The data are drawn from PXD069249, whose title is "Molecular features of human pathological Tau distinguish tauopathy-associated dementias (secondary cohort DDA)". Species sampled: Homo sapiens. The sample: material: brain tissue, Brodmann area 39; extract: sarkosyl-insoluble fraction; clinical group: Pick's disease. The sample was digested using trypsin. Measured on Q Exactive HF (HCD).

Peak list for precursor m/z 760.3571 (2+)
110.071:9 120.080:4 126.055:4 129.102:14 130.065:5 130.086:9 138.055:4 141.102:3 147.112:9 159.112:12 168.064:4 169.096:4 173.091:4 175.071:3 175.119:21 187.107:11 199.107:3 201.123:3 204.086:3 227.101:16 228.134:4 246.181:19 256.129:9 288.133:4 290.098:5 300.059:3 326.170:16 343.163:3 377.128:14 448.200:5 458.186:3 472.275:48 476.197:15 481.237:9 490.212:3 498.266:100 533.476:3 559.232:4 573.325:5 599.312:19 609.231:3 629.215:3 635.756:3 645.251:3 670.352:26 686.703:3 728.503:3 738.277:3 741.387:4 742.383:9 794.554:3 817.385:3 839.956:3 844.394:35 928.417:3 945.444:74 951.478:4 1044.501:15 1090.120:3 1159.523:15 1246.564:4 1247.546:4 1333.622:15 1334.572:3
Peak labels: 175.119 y1 +R | 498.266 y4 +PPE | 599.312 y5 +T | 670.352 y6 +A | 844.394 y7 +C(+71.04) | 945.444 y8 +T | 1044.501 y9 +V | 1246.564 y11 +SD | 187.107 b2 +VS | 476.197 b5 +SSD | 481.237 y4-NH3 | 928.417 y8-NH3 | 169.096 b2-H2O | 256.129 b3-H2O | 343.163 b4-H2O | 458.186 b5-H2O | 159.112 a2 | 448.200 a5 | 173.091 int(AT) | 175.071 int(SS) | 199.107 int(TP) | 201.123 int(VT) | 227.101 int(PE) | 290.098 int(SSD) | 377.128 int(SSSD)
Top candidate: VSSSDVTC(+71.04)ATPPER - 99%
Error: +0.8 ppm; Matched intensity: 61%; Backbone bonds with an ion: 9 of 13; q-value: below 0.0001; From protein: Reticulon-4 receptor-like 2 (RTN4RL2, Q86UN3); Position in protein: 281-294; Species: Homo sapiens; Residues whose order the peaks leave open: V1-S2, S4-D5, P11-E13